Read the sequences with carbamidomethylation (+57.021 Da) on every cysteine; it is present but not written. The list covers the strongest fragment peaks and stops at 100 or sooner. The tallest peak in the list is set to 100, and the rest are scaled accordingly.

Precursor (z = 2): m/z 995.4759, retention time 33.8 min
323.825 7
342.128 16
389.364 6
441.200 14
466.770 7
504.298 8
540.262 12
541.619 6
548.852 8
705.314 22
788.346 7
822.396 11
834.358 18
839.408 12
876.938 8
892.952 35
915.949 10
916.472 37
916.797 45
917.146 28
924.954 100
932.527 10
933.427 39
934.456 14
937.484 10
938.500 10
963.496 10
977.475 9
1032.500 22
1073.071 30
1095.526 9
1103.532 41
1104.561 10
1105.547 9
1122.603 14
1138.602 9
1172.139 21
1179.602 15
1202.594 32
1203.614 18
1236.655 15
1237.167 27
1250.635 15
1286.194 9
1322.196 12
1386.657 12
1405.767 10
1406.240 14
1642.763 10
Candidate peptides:
#1 EAFPEDVVAVVEGGAEESR: 90%
PTMs: none | Elemental formula: C85H132N22O33 | Precursor mass error: +2.3 ppm | Share of listed intensity explained: 26% | Bond coverage: 6 of 18 | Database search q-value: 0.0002 | Species: Myxococcus xanthus | Precursor neutral mass: 1988.937 Da
Fragment annotation: 1103.532 y11 | 933.427 y9 | 1202.594 y12 | 705.314 y7 | 1032.500 y10 | 834.358 y8 | 342.128 internal PED | 441.200 internal PEDV | 540.262 internal PEDVV | 788.346 b7

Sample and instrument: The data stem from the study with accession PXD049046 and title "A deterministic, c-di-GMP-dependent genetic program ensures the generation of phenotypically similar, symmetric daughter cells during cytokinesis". Species: Myxococcus xanthus. Cells with biotin 100 µM and cephalexin 35 µg/ml for 4 h; RIPA lysis, streptavidin bead enrichment, on-bead trypsin digest, C18 desalting; nanoLC C18 40 min gradient, Orbitrap Exploris 480, data-dependent acquisition. Conditions of this sample: material: cells; treatment: biotin 100 µM and cephalexin 35 µg/ml; time: 4 h; medium: 1% CTT liquid medium; extract: streptavidin enrichment of biotinylated proteins, on-bead tryptic digest. Digestion protease: trypsin. The measurements used Orbitrap Exploris 480 as the mass spectrometer and HCD for fragmentation.